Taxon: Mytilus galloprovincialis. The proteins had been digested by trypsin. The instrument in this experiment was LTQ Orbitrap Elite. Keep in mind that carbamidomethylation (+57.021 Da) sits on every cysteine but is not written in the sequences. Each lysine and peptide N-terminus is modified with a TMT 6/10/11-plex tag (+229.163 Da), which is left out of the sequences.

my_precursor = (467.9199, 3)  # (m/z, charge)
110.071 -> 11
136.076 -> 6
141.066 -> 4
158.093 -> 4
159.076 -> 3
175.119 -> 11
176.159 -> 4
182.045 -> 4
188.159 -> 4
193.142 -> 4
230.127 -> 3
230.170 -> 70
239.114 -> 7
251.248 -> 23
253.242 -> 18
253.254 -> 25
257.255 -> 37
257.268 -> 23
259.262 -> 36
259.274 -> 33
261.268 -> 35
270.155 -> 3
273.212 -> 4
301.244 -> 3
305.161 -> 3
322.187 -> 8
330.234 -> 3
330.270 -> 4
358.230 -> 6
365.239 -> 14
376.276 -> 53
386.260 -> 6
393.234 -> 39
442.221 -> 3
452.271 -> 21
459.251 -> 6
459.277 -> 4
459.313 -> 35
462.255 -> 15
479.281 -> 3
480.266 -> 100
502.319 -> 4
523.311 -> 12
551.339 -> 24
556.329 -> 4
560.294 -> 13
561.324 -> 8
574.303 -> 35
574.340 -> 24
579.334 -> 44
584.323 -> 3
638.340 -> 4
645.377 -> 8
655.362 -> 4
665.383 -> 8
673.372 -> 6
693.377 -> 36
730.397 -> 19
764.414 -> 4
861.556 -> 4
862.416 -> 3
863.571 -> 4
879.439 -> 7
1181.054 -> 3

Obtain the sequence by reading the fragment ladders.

Since the precursor at m/z 467.9199 has charge 3+, its neutral mass is 1400.738 Da.

y series, C-terminal end first, starting from the mass of water plus a proton (19.018):
y1 376.276: +357.258 = K(+229.16)
y2 523.311: +147.035 = M(+15.99)
y3 638.340: +115.029 = D
Between the last y ion and the whole peptide (MH+): 763.41 = an open gap

b ladder, read from the N-terminal end, beginning with a proton (1.007):
b1 393.234: +392.227 = Y with the terminal +229.16
b2 480.266: +87.032 = S
b3 579.334: +99.068 = V
b4 693.377: +114.043 = N
b5 764.414: +71.037 = A
b6 879.439: +115.025 = D
From the last b ion to the whole peptide (MH+ - H2O): 504.30 = a gap consistent with K(+229.16) + M(+15.99)

With a calculated mass of 1400.738 Da, YSVNADM(+15.99)K is the matched peptide.

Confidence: secure, 99%
Fragment ions: 136.08 [immonium Y]; 230.17 [tag ion]; 365.24 [a(1)]; 376.28 [y(1)]; 393.23 [b(1)]; 452.27 [a(2)]; 459.31 [y(2)-CH4SO]; 462.26 [b(2)-H2O]; 480.27 [b(2)]; 523.31 [y(2)]; 551.34 [a(3)]; 561.32 [b(3)-H2O]; 574.34 [y(3)-CH4SO]; 579.33 [b(3)]; 638.34 [y(3)]; 645.38 [y(4)-CH4SO]; 665.38 [a(4)]; 693.38 [b(4)]; 764.41 [b(5)]; 862.42 [b(6)-NH3]; 879.44 [b(6)]
Probably mixed in: QTDVGITHFR/3 at m/z 468.26, with 175.12 [y(1)]; 322.19 [y(2)]; 459.28 [b(2)]; 560.29 [y(4)]; 574.30 [b(3)]; 673.37 [b(4)]; 730.40 [b(5)]